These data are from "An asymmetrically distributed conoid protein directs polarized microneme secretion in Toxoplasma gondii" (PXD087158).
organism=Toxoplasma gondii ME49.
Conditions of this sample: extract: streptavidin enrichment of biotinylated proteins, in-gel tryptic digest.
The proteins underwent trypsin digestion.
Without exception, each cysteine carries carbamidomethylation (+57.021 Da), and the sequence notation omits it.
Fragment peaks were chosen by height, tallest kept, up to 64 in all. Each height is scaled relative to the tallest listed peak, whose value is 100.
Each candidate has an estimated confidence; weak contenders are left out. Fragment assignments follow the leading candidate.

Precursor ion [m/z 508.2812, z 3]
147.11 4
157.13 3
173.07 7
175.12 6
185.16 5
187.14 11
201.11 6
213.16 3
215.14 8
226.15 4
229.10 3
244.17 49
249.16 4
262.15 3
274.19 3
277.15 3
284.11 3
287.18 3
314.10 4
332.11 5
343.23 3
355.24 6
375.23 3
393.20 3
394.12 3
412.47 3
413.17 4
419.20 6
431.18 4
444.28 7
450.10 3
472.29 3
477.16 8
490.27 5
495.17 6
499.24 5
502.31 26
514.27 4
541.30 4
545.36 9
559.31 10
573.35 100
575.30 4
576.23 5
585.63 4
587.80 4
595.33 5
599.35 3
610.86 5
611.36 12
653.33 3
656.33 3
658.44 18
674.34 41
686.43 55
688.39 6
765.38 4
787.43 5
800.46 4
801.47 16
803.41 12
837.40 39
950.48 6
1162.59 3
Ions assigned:
y1 147.11
y2-H2O 226.15
y2 244.17
int. LY-CO 249.16
int. LY 277.15
b5++ 287.18
int. N[Deamidated]DT-H2O 314.10
int. N[Deamidated]DT 332.11
y3 343.23
b3 355.24
int. YN[Deamidated]D 394.12
y7++ 419.20
int. N[Deamidated]DTV 431.18
y4 444.28
int. YN[Deamidated]DT 495.17
b4 502.31
y5-H2O 541.30
a5 545.36
y5 559.31
b5 573.35
y6-H2O 656.33
a6 658.44
y6 674.34
b6 686.43
y7 837.40
y8 950.48
b10-H2O 1162.59
Candidate: RVVFALYN[Deamidated]DTVPK
Confidence: high
Modified residues: deamidation on N8
Elemental formula: C71H111N17O20
Calculated mass: 1521.8191 Da
Precursor error: +1.7 ppm
Matched intensity: 69%
Source protein: peptidylprolyl isomerase (TGME49_283850, S8F548)
Protein positions: 347-359
Measured neutral mass: 1521.822 Da